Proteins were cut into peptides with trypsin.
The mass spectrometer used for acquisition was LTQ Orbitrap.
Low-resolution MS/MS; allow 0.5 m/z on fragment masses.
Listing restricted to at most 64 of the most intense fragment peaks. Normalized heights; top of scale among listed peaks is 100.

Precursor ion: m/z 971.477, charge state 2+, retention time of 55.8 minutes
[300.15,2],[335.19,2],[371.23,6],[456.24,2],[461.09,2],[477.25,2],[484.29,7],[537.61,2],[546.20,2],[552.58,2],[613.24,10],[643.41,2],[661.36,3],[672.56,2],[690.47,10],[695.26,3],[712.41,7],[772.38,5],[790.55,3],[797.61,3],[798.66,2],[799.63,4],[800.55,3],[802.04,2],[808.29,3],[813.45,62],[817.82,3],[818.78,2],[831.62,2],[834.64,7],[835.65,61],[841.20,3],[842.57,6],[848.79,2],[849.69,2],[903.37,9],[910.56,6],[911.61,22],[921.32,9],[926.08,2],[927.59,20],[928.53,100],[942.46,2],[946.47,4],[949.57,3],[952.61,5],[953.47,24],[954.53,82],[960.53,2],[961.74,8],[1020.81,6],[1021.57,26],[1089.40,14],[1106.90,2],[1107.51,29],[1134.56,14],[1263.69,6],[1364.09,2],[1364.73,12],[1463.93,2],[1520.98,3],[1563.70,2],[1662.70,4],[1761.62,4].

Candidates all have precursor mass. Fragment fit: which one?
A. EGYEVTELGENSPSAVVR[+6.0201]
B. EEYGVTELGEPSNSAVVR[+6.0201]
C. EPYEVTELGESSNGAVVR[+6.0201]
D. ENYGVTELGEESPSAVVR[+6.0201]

B
b and y ions matched: 13 for A, 15 for B, 6 for C and 6 for D.

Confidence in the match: confident, 99%
Assignments:
ion	m/z
b(6)-H2O+	661.36
b(7)+	808.29
y(8)+	835.65
y(16)++	842.57
b(8)-H2O+	903.37
b(8)+	921.32
y(9)-H2O+	946.47
b(9)-H2O+	960.53
y(10)+	1021.57
b(10)-H2O+	1089.40
b(10)+	1107.51
y(11)+	1134.56
y(12)+	1263.69
y(13)+	1364.73
b(15)+	1563.70
b(16)+	1662.70